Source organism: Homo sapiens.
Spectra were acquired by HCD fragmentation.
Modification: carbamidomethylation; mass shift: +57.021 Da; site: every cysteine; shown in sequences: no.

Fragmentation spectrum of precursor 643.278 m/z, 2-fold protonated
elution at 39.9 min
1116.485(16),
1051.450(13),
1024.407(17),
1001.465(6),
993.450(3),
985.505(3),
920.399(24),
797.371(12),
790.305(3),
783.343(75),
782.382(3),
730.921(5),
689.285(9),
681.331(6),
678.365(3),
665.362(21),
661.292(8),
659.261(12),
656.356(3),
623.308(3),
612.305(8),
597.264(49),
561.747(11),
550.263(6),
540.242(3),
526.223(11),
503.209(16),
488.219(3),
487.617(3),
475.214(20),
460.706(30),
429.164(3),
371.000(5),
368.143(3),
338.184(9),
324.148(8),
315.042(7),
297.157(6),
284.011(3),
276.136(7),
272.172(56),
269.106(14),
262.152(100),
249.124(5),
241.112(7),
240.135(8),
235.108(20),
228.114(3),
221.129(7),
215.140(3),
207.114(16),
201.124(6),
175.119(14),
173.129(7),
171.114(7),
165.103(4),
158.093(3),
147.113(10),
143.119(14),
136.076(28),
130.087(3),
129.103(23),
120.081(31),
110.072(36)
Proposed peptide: YAMHWGYDSR - very strong, 99%
Formula: C58H76N16O16S; Calculated mass: 1284.5346 Da; Backbone bonds with an ion: 8 of 9; Precursor neutral mass: 1284.541 Da
Interpreted peaks: 262.152 -> y2, 783.343 -> y6, 597.264 -> y5, 110.072 -> Imm-H, 460.706 -> y7^2, 136.076 -> Imm-Y, 920.399 -> y7, 235.108 -> b2, 475.214 -> a4, 1024.407 -> b8, 503.209 -> b4, 207.114 -> a2, 269.106 -> int MH, 175.119 -> y1, 1051.450 -> y8, 526.223 -> y8^2, 561.747 -> y9^2, 689.285 -> b5, 661.292 -> a5, 324.148 -> int HW, 241.112 -> int MH-28, 158.093 -> y1-17, 540.242 -> y4